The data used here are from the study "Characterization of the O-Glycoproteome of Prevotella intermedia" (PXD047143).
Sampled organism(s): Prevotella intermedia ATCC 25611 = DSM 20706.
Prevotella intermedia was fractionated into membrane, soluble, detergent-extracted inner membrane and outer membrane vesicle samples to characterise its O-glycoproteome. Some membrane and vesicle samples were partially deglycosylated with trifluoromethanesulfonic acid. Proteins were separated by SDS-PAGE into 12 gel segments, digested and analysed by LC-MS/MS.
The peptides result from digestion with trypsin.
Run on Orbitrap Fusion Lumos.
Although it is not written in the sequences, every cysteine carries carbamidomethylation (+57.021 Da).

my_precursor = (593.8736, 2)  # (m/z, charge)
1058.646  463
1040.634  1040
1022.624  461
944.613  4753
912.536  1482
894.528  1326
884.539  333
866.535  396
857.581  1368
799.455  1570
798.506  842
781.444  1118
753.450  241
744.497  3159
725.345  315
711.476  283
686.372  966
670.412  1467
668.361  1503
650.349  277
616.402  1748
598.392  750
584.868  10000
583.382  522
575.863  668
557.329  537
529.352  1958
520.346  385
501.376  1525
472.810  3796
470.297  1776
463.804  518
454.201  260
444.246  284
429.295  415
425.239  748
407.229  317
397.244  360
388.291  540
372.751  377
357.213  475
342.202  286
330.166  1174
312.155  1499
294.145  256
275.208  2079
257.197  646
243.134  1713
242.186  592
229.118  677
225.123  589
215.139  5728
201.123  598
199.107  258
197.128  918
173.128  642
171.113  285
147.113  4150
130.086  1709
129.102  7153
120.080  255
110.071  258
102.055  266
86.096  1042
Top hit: ELSLKDLLKK
Estimated confidence: 99%
Molecular formula: C54H99N13O16
Precursor mass error: -0.5 ppm
Matched intensity: 89%
Bonds covered: 9 of 9
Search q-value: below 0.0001
Residues the ladder does not order: none
Peak annotations: {"86.096": "immonium L/I", "102.055": "a1", "129.102": "y1-H2O", "130.086": "y1-NH3", "147.113": "y1", "173.128": "internal LS-CO", "201.123": "internal LS", "215.139": "a2", "225.123": "b2-H2O", "229.118": "internal DL", "242.186": "internal LK", "243.134": "b2", "257.197": "y2-H2O", "275.208": "y2", "312.155": "b3-H2O", "330.166": "b3", "342.202": "internal DLL", "357.213": "internal LKD", "372.751": "y6 2+", "388.291": "y3", "425.239": "b4-H2O", "429.295": "y7 2+", "444.246": "internal SLKD", "463.804": "y8-H2O 2+", "470.297": "internal LKDL", "472.810": "y8 2+", "501.376": "y4", "520.346": "y9-H2O 2+", "529.352": "y9 2+", "584.868": "prec-H2O 2+", "598.392": "y5-H2O", "616.402": "y5", "668.361": "b6-H2O", "686.372": "b6", "744.497": "y6", "781.444": "b7-H2O", "799.455": "b7", "857.581": "y7", "884.539": "a8", "894.528": "b8-H2O", "912.536": "b8", "944.613": "y8", "1022.624": "b9-H2O", "1040.634": "b9"}